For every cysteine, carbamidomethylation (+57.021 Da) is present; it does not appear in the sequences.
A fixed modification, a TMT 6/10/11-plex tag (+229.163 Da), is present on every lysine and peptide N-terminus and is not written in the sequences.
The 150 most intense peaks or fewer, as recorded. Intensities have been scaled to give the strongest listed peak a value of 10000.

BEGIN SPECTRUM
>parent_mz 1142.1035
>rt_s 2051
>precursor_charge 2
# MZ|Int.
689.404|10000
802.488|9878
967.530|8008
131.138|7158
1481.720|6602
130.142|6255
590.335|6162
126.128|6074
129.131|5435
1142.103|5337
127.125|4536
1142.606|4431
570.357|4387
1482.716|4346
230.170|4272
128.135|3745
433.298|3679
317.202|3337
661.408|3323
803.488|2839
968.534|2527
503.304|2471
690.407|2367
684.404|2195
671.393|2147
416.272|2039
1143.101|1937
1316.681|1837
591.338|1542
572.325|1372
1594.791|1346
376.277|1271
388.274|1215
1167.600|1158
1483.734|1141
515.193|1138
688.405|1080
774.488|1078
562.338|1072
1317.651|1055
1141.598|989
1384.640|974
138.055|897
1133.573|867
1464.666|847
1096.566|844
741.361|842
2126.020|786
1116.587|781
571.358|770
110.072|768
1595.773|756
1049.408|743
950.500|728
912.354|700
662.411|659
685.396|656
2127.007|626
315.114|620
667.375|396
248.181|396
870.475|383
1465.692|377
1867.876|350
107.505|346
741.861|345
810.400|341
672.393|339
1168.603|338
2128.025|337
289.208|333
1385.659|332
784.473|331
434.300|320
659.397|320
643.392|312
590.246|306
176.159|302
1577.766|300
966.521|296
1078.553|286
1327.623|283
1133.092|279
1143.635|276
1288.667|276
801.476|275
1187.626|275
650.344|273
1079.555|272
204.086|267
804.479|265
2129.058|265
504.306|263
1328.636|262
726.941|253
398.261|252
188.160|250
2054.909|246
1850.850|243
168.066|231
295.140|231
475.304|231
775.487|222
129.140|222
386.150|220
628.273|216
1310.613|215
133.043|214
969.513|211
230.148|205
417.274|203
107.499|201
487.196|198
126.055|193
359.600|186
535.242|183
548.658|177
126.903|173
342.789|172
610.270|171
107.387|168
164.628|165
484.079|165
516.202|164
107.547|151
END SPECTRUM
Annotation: y1 = 376.277, y2 = 433.298, y3 = 570.357, y4 = 684.404, y5 = 870.475, y6 = 967.530, y7 = 1096.566, y8 = 1167.600, y9 = 1327.623, y11 = 1481.720, y11^2+ = 741.361, y12 = 1594.791, b1 = 317.202, b2 = 416.272, b3 = 503.304, b4 = 590.335, b5 = 689.404, b6 = 802.488, b9 = 1116.587, b10 = 1187.626, b11 = 1316.681, y4-17 = 667.375, y6-17 = 950.500, y7-18 = 1078.553, y9-17 = 1310.613, y11-17 = 1464.666, y12-17 = 1577.766, b2-18 = 398.261, b4-18 = 572.325, b5-18 = 671.393, b6-18 = 784.473, a1 = 289.208, a2 = 388.274, a3 = 475.304, a4 = 562.338, a5 = 661.408, a6 = 774.488, precursor-18^2+ = 1133.092, precursor-17^2+ = 1133.573, precursor^2+ = 1142.103, int PGC = 315.114, int PGCA = 386.150, int PGCAE = 515.193, int PWNH = 535.242, imm. H = 110.072, imm. C(cam) = 133.043, cleaved tag = 230.170, reporter ion = 126.128, reporter ion = 127.125, reporter ion = 128.135, reporter ion = 129.131, reporter ion = 129.140, reporter ion = 130.142, reporter ion = 131.138, b2 isotope = 417.274, y2 isotope = 434.300, b3 isotope = 504.306, y3 isotope = 571.358, b4 isotope = 591.338, a5 isotope = 662.411, b5-18 isotope = 672.393, b5 isotope = 690.407, y11^2+ isotope = 741.861, a6 isotope = 775.487, b6 isotope = 803.488, y6 isotope = 968.534, y7-18 isotope = 1079.555, precursor^2+ isotope = 1142.606, precursor^2+ 2nd isotope = 1143.101, y8 isotope = 1168.603, y9 isotope = 1328.636, y11 isotope = 1482.716
Best candidate: SVSSVLPGCAEPWNHGK, 99%
Precursor mass error: +1.8 ppm | Explained intensity: 88% | Cleavages seen: 15 of 16 | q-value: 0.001 | Measured neutral mass: 2282.192 Da

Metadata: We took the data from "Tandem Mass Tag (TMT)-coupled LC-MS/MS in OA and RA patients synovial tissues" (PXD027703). Sample source (organism): Homo sapiens. Cleavage enzyme: trypsin. How were the spectra acquired? On Q Exactive, using HCD.